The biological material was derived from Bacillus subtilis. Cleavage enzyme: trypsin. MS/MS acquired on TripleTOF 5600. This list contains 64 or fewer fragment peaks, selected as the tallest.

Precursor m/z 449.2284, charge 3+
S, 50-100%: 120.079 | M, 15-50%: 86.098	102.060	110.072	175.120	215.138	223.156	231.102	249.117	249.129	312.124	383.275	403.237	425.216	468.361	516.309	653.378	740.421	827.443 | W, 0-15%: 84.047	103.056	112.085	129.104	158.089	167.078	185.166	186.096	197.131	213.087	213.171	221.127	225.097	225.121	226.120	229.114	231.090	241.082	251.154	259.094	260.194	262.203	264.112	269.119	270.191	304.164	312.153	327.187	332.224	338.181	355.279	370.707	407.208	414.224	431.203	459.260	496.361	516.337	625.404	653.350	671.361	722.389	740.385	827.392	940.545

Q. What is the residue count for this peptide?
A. It has 11 residues.

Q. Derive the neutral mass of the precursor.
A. In daltons, 1344.663, from (m/z − 1.00728) × 3.

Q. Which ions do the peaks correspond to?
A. 175.120: y1 +R, 304.164: y2 +E, 403.237: y3 +V, 516.309: y4 +L, 653.378: y5 +H, 327.187: y5++, 740.421: y6 +S, 370.707: y6++, 827.443: y7 +S, 414.224: y7++, 722.389: y6-H2O, 249.129: a2, 338.181: internal-SHL, 425.216: internal-LSSH, 86.098: immonium L/I, 110.072: immonium H, 120.079: immonium F

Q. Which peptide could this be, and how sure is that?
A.
1. FEELSSHLVER [99%]

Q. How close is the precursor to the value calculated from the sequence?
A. Calculated m/z: 449.2297; error: -3.0 ppm.

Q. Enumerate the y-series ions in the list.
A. y1, y2, y3, y4, y5, y6 and y7.